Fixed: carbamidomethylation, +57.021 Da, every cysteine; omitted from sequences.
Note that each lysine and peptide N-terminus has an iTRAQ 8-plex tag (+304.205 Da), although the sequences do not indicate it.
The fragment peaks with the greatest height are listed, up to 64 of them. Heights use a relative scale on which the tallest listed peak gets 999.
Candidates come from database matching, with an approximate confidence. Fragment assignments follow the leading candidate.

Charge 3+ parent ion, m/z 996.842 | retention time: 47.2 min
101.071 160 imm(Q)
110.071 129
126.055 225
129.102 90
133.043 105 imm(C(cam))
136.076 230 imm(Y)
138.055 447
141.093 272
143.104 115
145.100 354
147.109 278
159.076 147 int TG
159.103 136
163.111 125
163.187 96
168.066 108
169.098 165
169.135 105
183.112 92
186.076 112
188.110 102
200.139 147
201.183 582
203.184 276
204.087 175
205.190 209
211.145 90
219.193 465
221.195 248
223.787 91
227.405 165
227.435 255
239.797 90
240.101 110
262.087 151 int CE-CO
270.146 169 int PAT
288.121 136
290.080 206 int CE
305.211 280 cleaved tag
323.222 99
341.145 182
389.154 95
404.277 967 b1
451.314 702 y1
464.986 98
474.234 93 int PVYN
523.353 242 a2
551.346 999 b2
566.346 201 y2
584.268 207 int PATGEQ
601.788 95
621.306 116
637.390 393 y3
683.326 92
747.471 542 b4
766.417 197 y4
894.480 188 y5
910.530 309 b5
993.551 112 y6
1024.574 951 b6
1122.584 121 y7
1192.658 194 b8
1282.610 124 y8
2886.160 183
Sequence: VFPVYNPATGEQVCEVQEADK, 99%
Mods: only the fixed ones
Elemental formula: C118[13C]14H206N32[15N]2O42S
Calculated mass: 2987.5160 Da
Bonds covered: 14 of 20
Organism: Capra hircus
Observed mass: 2987.504 Da
Residues whose order the peaks leave open: P3-V4, P7-A8, T9-V13

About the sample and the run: The specimen is from Capra hircus. The sample: strain: Anhui white goat; material: ovary; itraq mix: prepubertal and pubertal ovaries. Peptides were generated by digestion with trypsin. What were the spectra measured on? Q Exactive HF.